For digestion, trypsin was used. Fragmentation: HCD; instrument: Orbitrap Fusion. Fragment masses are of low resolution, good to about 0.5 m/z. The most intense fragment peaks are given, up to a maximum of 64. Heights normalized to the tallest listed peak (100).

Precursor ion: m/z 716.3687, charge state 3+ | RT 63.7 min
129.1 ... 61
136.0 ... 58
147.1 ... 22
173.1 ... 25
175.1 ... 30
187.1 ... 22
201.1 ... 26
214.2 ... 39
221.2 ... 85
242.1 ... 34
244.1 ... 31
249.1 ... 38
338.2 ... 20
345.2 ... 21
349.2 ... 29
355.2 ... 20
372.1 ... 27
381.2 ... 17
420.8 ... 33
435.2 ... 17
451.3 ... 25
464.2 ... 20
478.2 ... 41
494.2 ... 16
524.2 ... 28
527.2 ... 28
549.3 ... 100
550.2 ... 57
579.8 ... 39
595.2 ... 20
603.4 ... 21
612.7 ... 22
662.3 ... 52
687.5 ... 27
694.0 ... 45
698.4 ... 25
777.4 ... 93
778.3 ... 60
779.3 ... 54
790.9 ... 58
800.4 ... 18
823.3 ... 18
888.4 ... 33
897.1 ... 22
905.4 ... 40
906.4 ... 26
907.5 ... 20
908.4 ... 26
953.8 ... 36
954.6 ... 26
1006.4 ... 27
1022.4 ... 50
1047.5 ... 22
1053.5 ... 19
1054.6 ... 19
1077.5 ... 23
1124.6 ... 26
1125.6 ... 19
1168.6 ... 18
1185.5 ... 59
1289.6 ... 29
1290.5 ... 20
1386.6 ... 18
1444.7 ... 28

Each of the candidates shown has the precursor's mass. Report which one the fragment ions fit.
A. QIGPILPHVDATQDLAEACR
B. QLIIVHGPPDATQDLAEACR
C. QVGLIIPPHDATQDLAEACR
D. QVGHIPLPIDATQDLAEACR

Final answer: B, QLIIVHGPPDATQDLAEACR.

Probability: 99%
Fragment assignments:
175.1  y(1)
214.2  a(2)
242.1  b(2)
338.2  b(3)-NH3
349.2  y(3)
355.2  b(3)
381.2  b(7)(2+)
451.3  b(4)-NH3
478.2  y(4)
549.3  y(5)
612.7  b(12)-H2O(2+)
662.3  y(6)
687.5  b(6)-NH3
694.0  y(13)(2+)
777.4  y(7)
778.3  y(7) M+1
790.9  y(15)(2+)
897.1  y(17)(2+)
905.4  y(8)
906.4  y(8) M+1
953.8  y(18)(2+)
1006.4  y(9)
1077.5  y(10)
1124.6  b(11)-NH3
1125.6  b(11)-NH3 M+1
1289.6  y(12)
1290.5  y(12) M+1
1386.6  y(13)